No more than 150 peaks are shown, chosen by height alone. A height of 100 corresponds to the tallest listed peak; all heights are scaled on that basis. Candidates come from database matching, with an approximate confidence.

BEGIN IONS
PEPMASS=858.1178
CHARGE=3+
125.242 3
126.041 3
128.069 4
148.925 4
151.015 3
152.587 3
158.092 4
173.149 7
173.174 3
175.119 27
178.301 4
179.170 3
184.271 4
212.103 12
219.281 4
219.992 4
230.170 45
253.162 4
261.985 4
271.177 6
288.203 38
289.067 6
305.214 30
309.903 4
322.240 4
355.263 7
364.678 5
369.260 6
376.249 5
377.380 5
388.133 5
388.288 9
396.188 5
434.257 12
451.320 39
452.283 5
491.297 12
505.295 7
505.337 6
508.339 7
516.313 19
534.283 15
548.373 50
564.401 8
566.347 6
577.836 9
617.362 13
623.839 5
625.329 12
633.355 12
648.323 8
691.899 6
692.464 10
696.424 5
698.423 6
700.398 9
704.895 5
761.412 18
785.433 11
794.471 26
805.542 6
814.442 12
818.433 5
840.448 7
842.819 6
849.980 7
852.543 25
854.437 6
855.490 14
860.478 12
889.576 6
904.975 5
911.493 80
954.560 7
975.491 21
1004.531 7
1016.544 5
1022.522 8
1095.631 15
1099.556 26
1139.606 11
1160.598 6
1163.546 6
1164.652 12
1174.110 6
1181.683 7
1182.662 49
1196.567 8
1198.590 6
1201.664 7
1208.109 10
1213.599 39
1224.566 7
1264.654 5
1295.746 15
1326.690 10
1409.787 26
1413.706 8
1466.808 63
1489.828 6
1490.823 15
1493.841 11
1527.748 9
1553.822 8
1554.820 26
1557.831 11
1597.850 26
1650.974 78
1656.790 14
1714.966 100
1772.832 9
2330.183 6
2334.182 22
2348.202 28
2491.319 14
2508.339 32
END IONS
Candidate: (+304.21)-K(+304.21)DENSINGMPNM(+15.99)TVELR, probability 0.99
Modifications: a TMTpro tag on the N-terminus, a TMTpro tag on K1 and oxidation on M12 | Calculated mass: 2571.3282 Da | Matched intensity: 39% | Bonds covered: 14 of 16 | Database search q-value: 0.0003 | Source protein: Glycogen debranching enzyme (Agl, F8VPN4) | Protein's organism: Mus musculus | Neutral mass: 2571.332 Da
Identified fragments:
ion	m/z
y8-CH4SO	911.493
b8	1466.808
b5	1182.662
y11-CH4SO	1213.599
y2	288.203
whole tag	305.214
y1	175.119
b7	1409.787
b9	1597.850
y10-CH4SO	1099.556
b2	852.543
y8	975.491
y4	516.313
b4	1095.631
b6	1295.746
y15-CH4SO	1656.790
y5	617.362
b3++	491.297
b5-H2O	1164.652
y7-CH4SO	814.442
y12-CH4SO	1326.690
y14-CH4SO	1527.748
y6-CH4SO	700.398
y13-CH4SO	1413.706
b1++	369.260
y10	1163.546
y2-NH3	271.177
b11++	904.975
y1-NH3	158.092

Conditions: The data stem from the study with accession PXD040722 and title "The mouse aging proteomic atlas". Sample from Mus musculus. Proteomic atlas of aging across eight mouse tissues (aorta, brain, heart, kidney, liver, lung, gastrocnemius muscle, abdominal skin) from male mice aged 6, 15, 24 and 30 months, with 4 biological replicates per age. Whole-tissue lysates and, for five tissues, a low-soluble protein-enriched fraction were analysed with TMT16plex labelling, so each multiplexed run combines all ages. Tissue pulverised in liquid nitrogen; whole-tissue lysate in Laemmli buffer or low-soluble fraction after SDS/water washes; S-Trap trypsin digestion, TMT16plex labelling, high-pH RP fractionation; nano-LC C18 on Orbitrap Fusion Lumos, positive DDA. Sample details: strain: C57BL/6J; genotype: wild type; mixed in run: ages 6, 15, 24 and 30 months. The protease here was trypsin. The measurements were made on Orbitrap Fusion Lumos.